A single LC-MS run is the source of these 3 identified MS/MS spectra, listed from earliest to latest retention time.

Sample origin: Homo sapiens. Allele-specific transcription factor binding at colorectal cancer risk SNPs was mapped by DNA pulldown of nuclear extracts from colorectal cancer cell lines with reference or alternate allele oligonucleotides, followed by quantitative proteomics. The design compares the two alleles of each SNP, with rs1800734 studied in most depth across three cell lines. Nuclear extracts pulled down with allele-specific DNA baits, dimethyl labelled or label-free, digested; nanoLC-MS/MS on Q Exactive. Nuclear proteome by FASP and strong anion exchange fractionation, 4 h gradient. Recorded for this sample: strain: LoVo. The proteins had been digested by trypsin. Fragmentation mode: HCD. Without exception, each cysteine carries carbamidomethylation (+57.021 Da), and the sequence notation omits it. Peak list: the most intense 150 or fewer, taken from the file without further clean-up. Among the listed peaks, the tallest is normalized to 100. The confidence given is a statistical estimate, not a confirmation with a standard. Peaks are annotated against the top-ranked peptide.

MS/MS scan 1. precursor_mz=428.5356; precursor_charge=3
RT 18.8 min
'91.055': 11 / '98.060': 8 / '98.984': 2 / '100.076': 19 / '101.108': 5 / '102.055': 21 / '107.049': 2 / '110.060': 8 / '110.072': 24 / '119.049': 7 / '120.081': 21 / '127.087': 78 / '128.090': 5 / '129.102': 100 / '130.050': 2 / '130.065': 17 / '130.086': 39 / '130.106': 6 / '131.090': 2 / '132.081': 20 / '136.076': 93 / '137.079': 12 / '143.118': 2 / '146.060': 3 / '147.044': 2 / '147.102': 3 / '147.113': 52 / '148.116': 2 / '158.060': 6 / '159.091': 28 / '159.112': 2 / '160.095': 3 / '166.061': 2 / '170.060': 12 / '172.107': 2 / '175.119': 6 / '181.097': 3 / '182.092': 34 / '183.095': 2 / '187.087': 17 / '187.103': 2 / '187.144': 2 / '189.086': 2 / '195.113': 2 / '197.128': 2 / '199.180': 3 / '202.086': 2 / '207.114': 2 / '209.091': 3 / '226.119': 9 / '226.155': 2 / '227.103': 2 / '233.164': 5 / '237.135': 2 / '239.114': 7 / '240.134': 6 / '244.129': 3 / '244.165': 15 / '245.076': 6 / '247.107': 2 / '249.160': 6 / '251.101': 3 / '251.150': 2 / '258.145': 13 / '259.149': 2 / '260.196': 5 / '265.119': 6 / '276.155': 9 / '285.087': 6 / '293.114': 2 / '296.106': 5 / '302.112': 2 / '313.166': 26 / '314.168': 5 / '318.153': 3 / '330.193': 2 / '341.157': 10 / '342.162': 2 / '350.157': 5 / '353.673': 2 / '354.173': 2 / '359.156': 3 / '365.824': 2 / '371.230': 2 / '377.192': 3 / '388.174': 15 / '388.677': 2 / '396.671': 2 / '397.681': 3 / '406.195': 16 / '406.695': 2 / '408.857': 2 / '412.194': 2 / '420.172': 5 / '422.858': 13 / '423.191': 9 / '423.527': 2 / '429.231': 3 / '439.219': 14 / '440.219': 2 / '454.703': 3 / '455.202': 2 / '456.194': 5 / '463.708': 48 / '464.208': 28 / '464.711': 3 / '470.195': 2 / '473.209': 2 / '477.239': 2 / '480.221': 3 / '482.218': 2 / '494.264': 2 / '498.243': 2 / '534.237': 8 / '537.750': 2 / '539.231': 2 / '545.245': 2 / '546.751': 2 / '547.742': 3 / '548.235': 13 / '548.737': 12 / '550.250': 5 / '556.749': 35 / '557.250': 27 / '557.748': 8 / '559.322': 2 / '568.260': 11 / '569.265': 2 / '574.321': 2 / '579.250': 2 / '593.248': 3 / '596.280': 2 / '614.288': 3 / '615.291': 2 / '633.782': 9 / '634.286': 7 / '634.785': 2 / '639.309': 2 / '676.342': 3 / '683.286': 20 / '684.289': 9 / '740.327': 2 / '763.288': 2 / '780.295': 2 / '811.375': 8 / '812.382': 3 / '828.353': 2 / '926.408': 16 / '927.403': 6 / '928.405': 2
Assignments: 101.108 Imm-K, 102.055 Imm-E, 129.102 y1-H2O+, 130.086 y1-NH3+, 131.090 y1-NH3+ iso1, 136.076 Imm-Y, 137.079 Imm-Y iso1, 147.113 y1+, 148.116 y1+ iso1, 159.091 Imm-W, 160.095 Imm-W iso1, 172.107 b1+, 244.129 int DK, 245.076 int DE, 258.145 y2-H2O+, 259.149 y2-H2O+ iso1, 265.119 int EY-CO, 276.155 y2+, 293.114 int EY, 302.112 int WD, 330.193 a2+, 341.157 b2-NH3+, 342.162 b2-NH3+ iso1, 350.157 b5-NH3++, 359.156 int DKD, 397.681 y6-NH3++, 406.195 y6++, 406.695 y6++ iso1, 422.858 prec-NH3+++, 423.191 prec-NH3+++ iso1, 423.527 prec-NH3+++ iso2, 439.219 y3+, 440.219 y3+ iso1, 454.703 y7-H2O++, 455.202 y7-H2O++ iso1, 463.708 y7++, 464.208 y7++ iso1, 464.711 y7++ iso2, 473.209 b3+, 547.742 y8-H2O++, 548.235 y8-NH3++, 548.737 y8-NH3++ iso1, 550.250 y4-H2O+, 556.749 y8++, 557.250 y8++ iso1, 557.748 y8++ iso2, 568.260 y4+, 569.265 y4+ iso1, 683.286 y5+, 684.289 y5+ iso1, 811.375 y6+, 812.382 y6+ iso1, 828.353 b6-NH3+, 926.408 y7+, 927.403 y7+ iso1, 928.405 y7+ iso2
Suggested sequence: [Carbamyl]-KWDKDEYEK (99%)
Calculated monoisotopic mass: 1282.5830 Da
Precursor mass error: +1.5 ppm
Intensity explained: 57%
Backbone bonds with an ion: 8 of 8
Residues the ladder does not order: none

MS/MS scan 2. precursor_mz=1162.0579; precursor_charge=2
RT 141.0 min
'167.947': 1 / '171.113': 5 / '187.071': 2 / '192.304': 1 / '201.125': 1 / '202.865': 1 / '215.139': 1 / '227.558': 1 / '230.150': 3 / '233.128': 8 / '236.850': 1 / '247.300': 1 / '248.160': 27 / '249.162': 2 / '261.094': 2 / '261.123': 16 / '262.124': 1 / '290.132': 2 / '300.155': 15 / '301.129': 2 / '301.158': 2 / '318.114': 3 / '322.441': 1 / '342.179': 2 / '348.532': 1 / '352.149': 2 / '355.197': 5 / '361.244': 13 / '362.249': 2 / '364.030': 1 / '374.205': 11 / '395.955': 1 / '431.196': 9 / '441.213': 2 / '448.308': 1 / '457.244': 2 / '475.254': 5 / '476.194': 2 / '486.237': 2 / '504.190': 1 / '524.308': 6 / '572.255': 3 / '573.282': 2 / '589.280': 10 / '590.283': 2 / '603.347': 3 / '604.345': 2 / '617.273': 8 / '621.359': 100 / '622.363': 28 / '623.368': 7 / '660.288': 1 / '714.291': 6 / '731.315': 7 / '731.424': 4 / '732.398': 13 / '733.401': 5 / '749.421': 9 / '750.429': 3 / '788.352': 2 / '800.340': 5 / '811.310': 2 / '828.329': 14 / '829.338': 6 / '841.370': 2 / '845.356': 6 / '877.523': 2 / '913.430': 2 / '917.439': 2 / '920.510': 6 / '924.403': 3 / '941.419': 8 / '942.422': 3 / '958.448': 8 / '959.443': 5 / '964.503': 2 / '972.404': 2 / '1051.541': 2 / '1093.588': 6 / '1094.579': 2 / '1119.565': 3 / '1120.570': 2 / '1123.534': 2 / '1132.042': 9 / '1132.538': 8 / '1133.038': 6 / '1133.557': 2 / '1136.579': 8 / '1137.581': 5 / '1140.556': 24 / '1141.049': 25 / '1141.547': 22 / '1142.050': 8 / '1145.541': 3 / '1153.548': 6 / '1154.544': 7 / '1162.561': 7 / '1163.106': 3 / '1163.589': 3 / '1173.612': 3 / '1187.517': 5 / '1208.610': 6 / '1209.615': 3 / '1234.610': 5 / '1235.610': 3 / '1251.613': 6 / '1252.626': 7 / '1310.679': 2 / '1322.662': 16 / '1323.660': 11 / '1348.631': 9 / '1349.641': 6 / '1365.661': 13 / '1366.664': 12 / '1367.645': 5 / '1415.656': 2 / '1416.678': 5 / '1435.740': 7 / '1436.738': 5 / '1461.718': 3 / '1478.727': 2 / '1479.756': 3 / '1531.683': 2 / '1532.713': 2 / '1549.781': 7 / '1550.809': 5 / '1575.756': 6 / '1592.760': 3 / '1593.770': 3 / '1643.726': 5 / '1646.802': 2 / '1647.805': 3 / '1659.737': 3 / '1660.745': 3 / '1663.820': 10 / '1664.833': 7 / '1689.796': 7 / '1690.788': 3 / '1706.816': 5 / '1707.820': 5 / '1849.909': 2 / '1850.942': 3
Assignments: 171.113 b2+, 187.071 int GE, 215.139 int IT, 230.150 y2-H2O+, 233.128 int PY-CO, 248.160 y2+, 249.162 y2+ iso1, 261.123 int PY, 262.124 int PY iso1, 300.155 b3+, 301.129 int WN, 301.158 b3+ iso1, 342.179 int NNL, 361.244 y3+, 362.249 y3+ iso1, 374.205 int PYI, 431.196 b4+, 475.254 int PYIT, 504.190 int GEMW, 524.308 y4+, 589.280 a5+, 590.283 a5+ iso1, 603.347 y5-H2O+, 604.345 y5-H2O+ iso1, 617.273 b5+, 621.359 y5+, 622.363 y5+ iso1, 623.368 y5+ iso2, 714.291 b6-NH3+, 731.315 b6+, 732.398 y6-NH3+, 733.401 y6-NH3+ iso1, 749.421 y6+, 750.429 y6+ iso1, 828.329 b7-NH3+, 829.338 b7-NH3+ iso1, 845.356 b7+, 920.510 y7+, 941.419 b8-NH3+, 942.422 b8-NH3+ iso1, 958.448 b8+, 959.443 b8+ iso1, 1119.565 y9-NH3+, 1120.570 y9-NH3+ iso1, 1136.579 y9+, 1137.581 y9+ iso1, 1153.548 prec-NH3++, 1187.517 b10+, 1234.610 y10-NH3+, 1235.610 y10-NH3+ iso1, 1251.613 y10+, 1252.626 y10+ iso1, 1348.631 y11-NH3+, 1349.641 y11-NH3+ iso1, 1365.661 y11+, 1366.664 y11+ iso1, 1461.718 y12-NH3+, 1478.727 y12+, 1575.756 y13-NH3+, 1592.760 y13+, 1593.770 y13+ iso1, 1689.796 y14-NH3+, 1690.788 y14-NH3+ iso1, 1706.816 y14+, 1707.820 y14+ iso1
Suggested sequence: LGEMWNNLNDSEK[Carbamyl]QPYITK (99%)
Calculated monoisotopic mass: 2322.0950 Da
Precursor mass error: +2.7 ppm
Intensity explained: 61%
Backbone bonds with an ion: 15 of 18
Residues the ladder does not order: L1-G2, S11-E12, T18-K19

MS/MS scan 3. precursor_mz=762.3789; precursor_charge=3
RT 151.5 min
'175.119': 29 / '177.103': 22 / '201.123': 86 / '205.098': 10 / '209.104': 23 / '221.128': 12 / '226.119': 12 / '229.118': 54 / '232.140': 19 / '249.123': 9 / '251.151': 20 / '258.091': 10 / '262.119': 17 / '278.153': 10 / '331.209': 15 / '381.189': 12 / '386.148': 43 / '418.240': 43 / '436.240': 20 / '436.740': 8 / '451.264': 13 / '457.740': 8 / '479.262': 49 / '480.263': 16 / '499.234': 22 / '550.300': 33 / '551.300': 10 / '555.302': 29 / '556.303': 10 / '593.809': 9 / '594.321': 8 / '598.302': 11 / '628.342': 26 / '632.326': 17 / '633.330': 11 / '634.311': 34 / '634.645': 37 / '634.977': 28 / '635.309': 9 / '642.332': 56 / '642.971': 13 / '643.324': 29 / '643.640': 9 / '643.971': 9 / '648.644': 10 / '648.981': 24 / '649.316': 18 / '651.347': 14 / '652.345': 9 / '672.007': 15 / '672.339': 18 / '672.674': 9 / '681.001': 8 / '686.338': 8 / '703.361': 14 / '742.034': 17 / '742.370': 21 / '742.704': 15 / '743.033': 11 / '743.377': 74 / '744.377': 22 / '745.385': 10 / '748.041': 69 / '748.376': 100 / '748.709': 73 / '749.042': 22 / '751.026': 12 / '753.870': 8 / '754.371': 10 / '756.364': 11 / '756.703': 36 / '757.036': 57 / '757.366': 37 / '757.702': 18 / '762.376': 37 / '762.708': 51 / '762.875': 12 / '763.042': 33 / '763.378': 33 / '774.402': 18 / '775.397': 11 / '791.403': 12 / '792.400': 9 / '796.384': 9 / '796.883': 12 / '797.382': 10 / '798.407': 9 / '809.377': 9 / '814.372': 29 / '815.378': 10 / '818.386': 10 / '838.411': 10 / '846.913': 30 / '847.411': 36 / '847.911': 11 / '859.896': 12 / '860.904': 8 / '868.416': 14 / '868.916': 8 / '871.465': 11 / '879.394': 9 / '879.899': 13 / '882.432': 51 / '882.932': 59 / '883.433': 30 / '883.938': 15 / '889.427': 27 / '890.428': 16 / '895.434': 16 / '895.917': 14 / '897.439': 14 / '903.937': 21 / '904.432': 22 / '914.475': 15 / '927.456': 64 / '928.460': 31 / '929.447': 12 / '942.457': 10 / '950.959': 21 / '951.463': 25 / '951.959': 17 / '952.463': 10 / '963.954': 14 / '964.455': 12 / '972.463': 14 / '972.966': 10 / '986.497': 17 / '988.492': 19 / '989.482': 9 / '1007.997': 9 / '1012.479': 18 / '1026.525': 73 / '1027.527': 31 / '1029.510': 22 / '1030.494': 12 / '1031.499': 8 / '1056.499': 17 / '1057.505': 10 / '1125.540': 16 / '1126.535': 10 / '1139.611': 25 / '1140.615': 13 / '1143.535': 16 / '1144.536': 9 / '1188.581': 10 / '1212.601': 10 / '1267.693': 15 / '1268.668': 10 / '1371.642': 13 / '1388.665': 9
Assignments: 175.119 y1+, 201.123 a2+, 209.104 int HA, 221.128 int TF-CO, 229.118 b2+, 232.140 y2+, 249.123 int TF, 251.151 int LH, 278.153 y5++, 331.209 y3+, 381.189 int HSVG, 418.240 y4+, 451.264 a4+, 457.740 y8++, 479.262 b4+, 480.263 b4+ iso1, 550.300 b5+, 551.300 b5+ iso1, 555.302 y5+, 556.303 y5+ iso1, 642.332 y6+, 648.644 y17+++, 648.981 y17+++ iso1, 649.316 y17+++ iso2, 651.347 b6+, 652.345 b6+ iso1, 686.338 y18+++, 743.377 y7+, 744.377 y7+ iso1, 745.385 y7+ iso2, 756.364 prec-H2O+++, 756.703 prec-NH3+++, 757.036 prec-NH3+++ iso1, 757.366 prec-NH3+++ iso2, 757.702 prec-NH3+++ iso3, 762.376 prec+++, 762.708 prec+++ iso1, 763.042 prec+++ iso2, 763.378 prec+++ iso3, 798.407 b7+, 809.377 y14-NH3++, 859.896 y15-NH3++, 868.416 y15++, 868.916 y15++ iso1, 903.937 y16++, 904.432 y16++ iso1, 914.475 y8+, 927.456 b8+, 928.460 b8+ iso1, 963.954 y17-NH3++, 964.455 y17-NH3++ iso1, 972.463 y17++, 972.966 y17++ iso1, 1012.479 y9-NH3+, 1029.510 y9+, 1056.499 b9+, 1057.505 b9+ iso1, 1143.535 b10+, 1144.536 b10+ iso1, 1212.601 y11-NH3+, 1371.642 b12+
Suggested sequence: DILHATFEESLDK[Carbamyl]TSHSVGR (99%)
Calculated monoisotopic mass: 2284.1084 Da
Precursor mass error: +2.8 ppm
Intensity explained: 45%
Backbone bonds with an ion: 18 of 19
Residues the ladder does not order: D1-I2